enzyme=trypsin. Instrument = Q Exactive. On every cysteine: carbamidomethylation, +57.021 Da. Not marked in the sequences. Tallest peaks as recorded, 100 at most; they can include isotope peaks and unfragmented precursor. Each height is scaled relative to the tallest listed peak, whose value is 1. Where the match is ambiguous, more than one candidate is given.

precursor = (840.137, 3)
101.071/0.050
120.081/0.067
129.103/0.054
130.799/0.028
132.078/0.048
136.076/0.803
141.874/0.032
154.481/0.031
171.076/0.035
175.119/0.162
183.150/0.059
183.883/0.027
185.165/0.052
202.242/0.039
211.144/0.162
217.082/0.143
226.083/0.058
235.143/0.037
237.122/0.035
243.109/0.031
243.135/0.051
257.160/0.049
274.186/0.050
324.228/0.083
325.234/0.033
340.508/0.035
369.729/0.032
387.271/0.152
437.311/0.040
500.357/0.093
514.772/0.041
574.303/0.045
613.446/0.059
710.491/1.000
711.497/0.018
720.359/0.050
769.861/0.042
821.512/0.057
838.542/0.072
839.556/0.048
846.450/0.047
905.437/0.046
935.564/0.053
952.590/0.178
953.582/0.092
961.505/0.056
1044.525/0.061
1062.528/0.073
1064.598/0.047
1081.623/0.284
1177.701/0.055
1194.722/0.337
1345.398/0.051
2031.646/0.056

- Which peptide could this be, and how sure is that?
  TDIDKFLQTYVLENQPIIIVR
Conf.: 99%
Runners-up: none in contention

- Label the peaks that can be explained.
  101.071  imm. Q
120.081  imm. F
136.076  imm. Y
175.119  y1+
183.150  int(PI-CO)
211.144  int(PI)
217.082  b2+
243.109  int(NQ)
243.135  int(LE)
257.160  y2-NH3+
274.186  y2+
324.228  int(PII)
325.234  int(PII) M+1
387.271  y3+
437.311  int(PIII)
500.357  y4+
613.446  y5+
710.491  y6+
711.497  y6+ M+1
720.359  b6+
821.512  y7-NH3+
935.564  y8-NH3+
952.590  y8+
961.505  b8+
1044.525  b9-H2O+
1062.528  b9+
1064.598  y9-NH3+
1081.623  y9+
1177.701  y10-NH3+
1194.722  y10+

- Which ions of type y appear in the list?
  y1, y2, y3, y4, y5, y6, y8, y9 and y10.

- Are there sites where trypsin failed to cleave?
  Yes: after K5 (1 in all).

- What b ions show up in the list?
  b2, b6, b8 and b9.